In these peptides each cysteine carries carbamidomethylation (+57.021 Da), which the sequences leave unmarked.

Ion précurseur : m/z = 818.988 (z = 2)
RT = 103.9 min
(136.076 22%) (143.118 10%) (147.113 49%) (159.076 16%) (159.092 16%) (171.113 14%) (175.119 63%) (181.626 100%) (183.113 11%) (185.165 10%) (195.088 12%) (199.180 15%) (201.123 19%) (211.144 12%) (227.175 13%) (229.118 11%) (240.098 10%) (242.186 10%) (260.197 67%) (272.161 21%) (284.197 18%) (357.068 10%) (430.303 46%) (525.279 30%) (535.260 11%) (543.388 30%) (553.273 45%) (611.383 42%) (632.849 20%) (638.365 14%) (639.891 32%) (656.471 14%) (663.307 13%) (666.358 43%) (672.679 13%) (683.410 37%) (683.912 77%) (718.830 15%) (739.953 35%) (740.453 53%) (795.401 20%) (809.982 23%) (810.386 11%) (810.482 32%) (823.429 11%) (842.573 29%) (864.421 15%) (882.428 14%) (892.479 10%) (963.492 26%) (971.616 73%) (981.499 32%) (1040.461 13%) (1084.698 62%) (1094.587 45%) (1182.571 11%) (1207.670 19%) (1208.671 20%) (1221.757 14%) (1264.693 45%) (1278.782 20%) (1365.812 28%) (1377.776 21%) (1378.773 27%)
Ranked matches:
1. SALSGHLESVILGLLK | 99%
Mods: none; Monoisotopic mass: 1635.9560 Da; Bond coverage: 14 of 15; Observed mass: 1635.961 Da; Residues the ladder does not order: S1-A2
Ion assignments:
(136.076 22%)(?) (143.118 10%)(int(LG-CO)) (147.113 49%)(y1) (159.076 16%)(b2) (159.092 16%)(?) (171.113 14%)(int(LG)) (175.119 63%)(?) (181.626 100%)(?) (183.113 11%)(int(LS-H2O)) (185.165 10%)(?) (195.088 12%)(int(GH)) (199.180 15%)(int(IL-CO)) (201.123 19%)(int(LS)) (211.144 12%)(?) (227.175 13%)(int(IL)) (229.118 11%)(?) (240.098 10%)(?) (242.186 10%)(y2-H2O) (260.197 67%)(y2) (272.161 21%)(b3) (284.197 18%)(int(ILG)) (357.068 10%)(?) (430.303 46%)(y4) (525.279 30%)(a6) (535.260 11%)(b6-H2O) (543.388 30%)(y5) (553.273 45%)(b6) (611.383 42%)(y11++) (632.849 20%)(b13++) (638.365 14%)(a7) (639.891 32%)(y12++) (656.471 14%)(y6) (663.307 13%)(?) (666.358 43%)(b7) (672.679 13%)(?) (683.410 37%)(y13++) (683.912 77%)(?) (718.830 15%)(?) (739.953 35%)(y14++) (740.453 53%)(y14++ M+1) (795.401 20%)(b8) (809.982 23%)(precursor-H2O++) (810.386 11%)(?) (810.482 32%)(precursor-H2O++ M+1) (823.429 11%)(?) (842.573 29%)(y8) (864.421 15%)(b9-H2O) (882.428 14%)(b9) (892.479 10%)(?) (963.492 26%)(b10-H2O) (971.616 73%)(y9) (981.499 32%)(b10) (1040.461 13%)(?) (1084.698 62%)(y10) (1094.587 45%)(b11) (1182.571 11%)(?) (1207.670 19%)(b12) (1208.671 20%)(b12 M+1) (1221.757 14%)(y11) (1264.693 45%)(b13) (1278.782 20%)(y12) (1365.812 28%)(y13) (1377.776 21%)(b14) (1378.773 27%)(b14 M+1)

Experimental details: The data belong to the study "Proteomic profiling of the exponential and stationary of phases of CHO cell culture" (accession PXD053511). Sample source (organism): Cricetulus griseus. Sample details: strain: CHO-K1GS (non-antibody producing); material: cell pellet; medium: CD FortiCHO with 4 mM L-glutamine; treatment: cycloheximide before harvest; dose: 100 µg/ml for 5 min; time: 96 h (exponential phase). The protease here was trypsin. Acquisition: HCD on Orbitrap Eclipse.